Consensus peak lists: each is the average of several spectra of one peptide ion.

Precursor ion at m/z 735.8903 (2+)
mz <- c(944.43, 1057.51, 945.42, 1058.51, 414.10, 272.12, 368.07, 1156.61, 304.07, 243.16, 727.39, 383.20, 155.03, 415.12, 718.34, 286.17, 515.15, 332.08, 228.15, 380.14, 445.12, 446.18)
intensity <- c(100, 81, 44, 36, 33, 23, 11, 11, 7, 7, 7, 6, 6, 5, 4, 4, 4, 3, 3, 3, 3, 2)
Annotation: y2 +PR 272.12; y8 944.43; y9 +I 1057.51; y10 +V 1156.61; b5 414.10; y3-NH3 383.20; b5 isotope 415.12; y8 isotope 945.42; y9 isotope 1058.51
Best hit: AGADVIMEAVNKPR
Reliability: 0.90
Other possibilities: none in contention
PTMs: none; Theoretical neutral mass: 1469.7660 Da; Order taken from the database: A1-D4, M7-K12, P13-R14

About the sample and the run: This sample is of Zea mays origin. Fragmentation used: HCD. Fragment m/z values are accurate only to about 0.5.